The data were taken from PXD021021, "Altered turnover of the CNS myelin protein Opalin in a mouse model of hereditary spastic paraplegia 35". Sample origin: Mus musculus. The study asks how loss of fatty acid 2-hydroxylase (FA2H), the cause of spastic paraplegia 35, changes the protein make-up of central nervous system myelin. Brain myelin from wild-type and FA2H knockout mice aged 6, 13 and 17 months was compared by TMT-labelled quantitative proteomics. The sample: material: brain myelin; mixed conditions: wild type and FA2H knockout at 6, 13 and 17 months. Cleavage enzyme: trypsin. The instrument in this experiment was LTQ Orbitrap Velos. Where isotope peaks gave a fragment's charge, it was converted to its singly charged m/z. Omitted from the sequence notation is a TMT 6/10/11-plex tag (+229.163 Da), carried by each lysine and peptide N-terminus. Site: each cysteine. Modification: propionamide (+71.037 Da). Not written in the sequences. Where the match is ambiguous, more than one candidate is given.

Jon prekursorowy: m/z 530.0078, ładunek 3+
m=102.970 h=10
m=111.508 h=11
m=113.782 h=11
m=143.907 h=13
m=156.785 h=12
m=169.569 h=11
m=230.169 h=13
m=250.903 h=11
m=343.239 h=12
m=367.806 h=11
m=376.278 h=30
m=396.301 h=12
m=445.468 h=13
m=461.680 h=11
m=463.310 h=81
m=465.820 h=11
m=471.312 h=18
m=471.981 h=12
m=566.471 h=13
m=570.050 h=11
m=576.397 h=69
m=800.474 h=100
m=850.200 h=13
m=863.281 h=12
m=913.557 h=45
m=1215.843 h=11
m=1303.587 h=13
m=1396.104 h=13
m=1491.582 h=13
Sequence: QLITDLVISK
Reliability: 0.99
Formula: C67[13C]8H132N14[15N]2O20; Monoisotopic mass: 1587.0013 Da; Error: +0.2 ppm; Bond coverage: 6 of 9; Source protein: Synapsin-2 (Syn2, Q64332); Residues: 405-414; Neutral mass: 1587.002 Da
Assigned peaks:
m=102.970 h=10 [?]
m=111.508 h=11 [?]
m=113.782 h=11 [?]
m=143.907 h=13 [?]
m=156.785 h=12 [?]
m=169.569 h=11 [?]
m=230.169 h=13 [cleaved tag]
m=250.903 h=11 [?]
m=343.239 h=12 [?]
m=367.806 h=11 [?]
m=376.278 h=30 [y(1)]
m=396.301 h=12 [?]
m=445.468 h=13 [?]
m=461.680 h=11 [?]
m=463.310 h=81 [y(2)]
m=465.820 h=11 [?]
m=471.312 h=18 [b(2)]
m=471.981 h=12 [?]
m=566.471 h=13 [?]
m=570.050 h=11 [?]
m=576.397 h=69 [y(3)]
m=800.474 h=100 [b(5)]
m=850.200 h=13 [?]
m=863.281 h=12 [?]
m=913.557 h=45 [b(6)]
m=1215.843 h=11 [?]
m=1303.587 h=13 [?]
m=1396.104 h=13 [?]
m=1491.582 h=13 [?]